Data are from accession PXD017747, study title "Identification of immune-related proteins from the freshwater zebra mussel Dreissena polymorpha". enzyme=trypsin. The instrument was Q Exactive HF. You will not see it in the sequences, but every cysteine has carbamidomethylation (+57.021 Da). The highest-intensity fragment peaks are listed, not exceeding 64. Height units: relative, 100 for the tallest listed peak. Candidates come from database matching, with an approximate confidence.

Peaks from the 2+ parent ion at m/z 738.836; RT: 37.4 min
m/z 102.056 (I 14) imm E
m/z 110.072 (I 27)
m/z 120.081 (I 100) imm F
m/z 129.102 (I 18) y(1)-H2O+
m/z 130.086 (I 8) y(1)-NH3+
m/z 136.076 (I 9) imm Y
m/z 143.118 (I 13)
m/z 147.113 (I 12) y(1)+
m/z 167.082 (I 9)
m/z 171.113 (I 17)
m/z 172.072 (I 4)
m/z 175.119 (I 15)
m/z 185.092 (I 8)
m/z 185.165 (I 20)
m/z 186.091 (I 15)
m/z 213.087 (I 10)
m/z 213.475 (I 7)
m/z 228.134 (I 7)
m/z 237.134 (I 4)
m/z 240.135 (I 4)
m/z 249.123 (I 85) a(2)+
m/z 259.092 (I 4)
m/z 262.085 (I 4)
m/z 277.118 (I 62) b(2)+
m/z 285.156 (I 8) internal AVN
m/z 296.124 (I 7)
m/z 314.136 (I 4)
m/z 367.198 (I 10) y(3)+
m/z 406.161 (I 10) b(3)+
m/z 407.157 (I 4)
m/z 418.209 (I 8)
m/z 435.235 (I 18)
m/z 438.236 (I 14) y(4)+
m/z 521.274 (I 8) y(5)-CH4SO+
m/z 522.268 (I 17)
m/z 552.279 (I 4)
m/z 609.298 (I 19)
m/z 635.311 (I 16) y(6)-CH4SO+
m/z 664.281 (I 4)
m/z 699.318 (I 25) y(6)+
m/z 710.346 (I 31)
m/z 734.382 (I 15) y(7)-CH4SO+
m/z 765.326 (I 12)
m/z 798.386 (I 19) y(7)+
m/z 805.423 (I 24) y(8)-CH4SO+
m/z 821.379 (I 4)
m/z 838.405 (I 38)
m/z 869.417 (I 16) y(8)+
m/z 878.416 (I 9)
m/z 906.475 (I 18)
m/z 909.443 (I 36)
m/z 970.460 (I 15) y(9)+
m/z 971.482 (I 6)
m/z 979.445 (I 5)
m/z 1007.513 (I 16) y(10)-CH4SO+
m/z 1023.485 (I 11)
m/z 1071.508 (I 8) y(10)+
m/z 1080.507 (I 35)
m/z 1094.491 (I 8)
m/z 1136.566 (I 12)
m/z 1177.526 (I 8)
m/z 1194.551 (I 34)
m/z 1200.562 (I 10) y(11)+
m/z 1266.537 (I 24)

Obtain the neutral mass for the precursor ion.
The expression (m/z − 1.00728) × 2 evaluates to 1475.657 Da.

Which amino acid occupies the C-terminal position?
The residue is lysine (K).

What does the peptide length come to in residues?
Number of residues: 13.

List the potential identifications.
{"FEETTAVNM[Oxidation]AGYK": "99%"}
Likely interfering peptide: IGINGNAQTSSPYR [z=2] - b(2)+ 171.11, y(1)+ 175.12, y(3)+ 435.24, y(4)+ 522.27, y(5)+ 609.30, y(6)+ 710.35, y(7)+ 838.41, y(8)+ 909.44, y(9)+ 1023.49, y(10)+ 1080.51, y(11)+ 1194.55